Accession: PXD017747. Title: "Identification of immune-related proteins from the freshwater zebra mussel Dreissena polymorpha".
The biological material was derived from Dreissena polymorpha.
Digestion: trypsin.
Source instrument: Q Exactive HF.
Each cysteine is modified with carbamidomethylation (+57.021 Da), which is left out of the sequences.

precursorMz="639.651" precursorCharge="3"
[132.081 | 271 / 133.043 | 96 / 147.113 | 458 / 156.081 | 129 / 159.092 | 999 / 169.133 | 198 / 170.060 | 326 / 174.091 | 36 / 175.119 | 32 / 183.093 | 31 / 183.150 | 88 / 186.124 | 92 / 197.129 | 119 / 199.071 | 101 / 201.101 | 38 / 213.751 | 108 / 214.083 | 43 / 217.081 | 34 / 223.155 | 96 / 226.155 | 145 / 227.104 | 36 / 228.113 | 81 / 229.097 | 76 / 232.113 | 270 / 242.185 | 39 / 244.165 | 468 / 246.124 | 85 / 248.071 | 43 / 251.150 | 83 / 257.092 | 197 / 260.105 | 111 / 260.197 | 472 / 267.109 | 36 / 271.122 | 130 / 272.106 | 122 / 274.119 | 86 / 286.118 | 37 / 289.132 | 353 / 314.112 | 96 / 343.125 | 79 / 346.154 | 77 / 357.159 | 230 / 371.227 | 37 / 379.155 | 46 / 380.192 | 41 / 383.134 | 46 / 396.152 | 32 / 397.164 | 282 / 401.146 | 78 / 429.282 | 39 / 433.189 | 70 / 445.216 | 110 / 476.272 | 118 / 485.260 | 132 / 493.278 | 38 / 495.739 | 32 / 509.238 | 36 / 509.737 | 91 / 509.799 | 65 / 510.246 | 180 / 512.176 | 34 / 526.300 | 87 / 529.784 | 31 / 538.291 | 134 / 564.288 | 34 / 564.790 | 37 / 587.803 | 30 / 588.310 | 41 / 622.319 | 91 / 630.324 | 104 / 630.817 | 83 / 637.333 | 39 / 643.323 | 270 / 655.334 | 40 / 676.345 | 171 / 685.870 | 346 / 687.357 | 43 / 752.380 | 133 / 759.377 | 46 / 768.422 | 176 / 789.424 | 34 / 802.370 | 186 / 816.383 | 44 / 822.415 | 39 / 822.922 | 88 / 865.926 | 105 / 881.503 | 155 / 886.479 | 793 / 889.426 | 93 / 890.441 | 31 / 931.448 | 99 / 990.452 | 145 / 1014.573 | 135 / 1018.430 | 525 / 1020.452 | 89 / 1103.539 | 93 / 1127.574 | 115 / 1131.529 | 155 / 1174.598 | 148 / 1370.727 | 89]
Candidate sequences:
1. WSGSEPVCKPISCGKPK - 0.99
PTMs: only the fixed ones
Share of listed intensity explained: 37%
Cleavages seen: 12 of 16
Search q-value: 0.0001
Protein match: Sushi, von Willebrand factor type A, EGF and pentraxin domain-containing protein 1 (DPMN_082738, A0A9D3Y9T2)
Protein positions: 1952-1968
Precursor neutral mass: 1915.931 Da
Residues the ladder does not order: G3-E5, S12-C13, G14-K15
Ions assigned: imm(C(cam)) 133.043; y1 147.113; imm(W) 159.092; y2-H2O 226.155; y2 244.165; a2 246.124; b2 274.119; internal CGK 346.154; internal PVC 357.159; y4 429.282; internal SCGK 433.189; y10^2 587.803; y11^2 637.333; internal PISCGK 643.323; y6 676.345; y12^2 685.870; y7 789.424; y15^2 822.415; y16^2 865.926; y8 886.479; y9 1014.573; y10 1174.598; y12 1370.727